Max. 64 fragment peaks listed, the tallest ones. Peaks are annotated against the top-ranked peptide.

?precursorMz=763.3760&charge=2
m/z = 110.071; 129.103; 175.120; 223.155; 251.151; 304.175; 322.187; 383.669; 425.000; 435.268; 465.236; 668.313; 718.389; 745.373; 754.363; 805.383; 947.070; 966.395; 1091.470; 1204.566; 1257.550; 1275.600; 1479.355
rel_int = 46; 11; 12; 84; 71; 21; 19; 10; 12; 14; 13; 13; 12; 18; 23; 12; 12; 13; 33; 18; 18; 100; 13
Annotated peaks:
668.313: y6
805.383: y7
1091.470: y10
1204.566: y11
1275.600: y12
251.151: b2
322.187: b3
435.268: b4
465.236: b9++
129.103: y1-H2O
304.175: b3-H2O
223.155: a2
754.363: parent-H2O++
110.071: imm. H
Proposed peptide: HIAIGNDHAGTEYK (90%)
Formula: C66H100N20O22; Monoisotopic mass: 1524.7321 Da; Precursor error: +3.5 ppm; Matched intensity: 80%; Bonds covered: 6 of 13; Source protein: Sugar-phosphate isomerase, RpiB/LacA/LacB family (Celly_1312, F0RH99); Protein positions: 2-15; Taxon: Cellulophaga lytica; Precursor neutral mass: 1524.737 Da; Residues whose order the peaks leave open: H1-I2, G5-D7, G10-K14

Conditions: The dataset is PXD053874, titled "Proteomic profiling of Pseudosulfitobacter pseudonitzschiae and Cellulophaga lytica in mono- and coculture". Species in the dataset: Cellulophaga lytica and Pseudosulfitobacter pseudonitzschiae. Recorded for this sample: material: cells from agar colonies; medium: RMAR agar (1.2% agar). The proteins underwent trypsin digestion. Spectra were recorded on Orbitrap Exploris 480 using HCD fragmentation.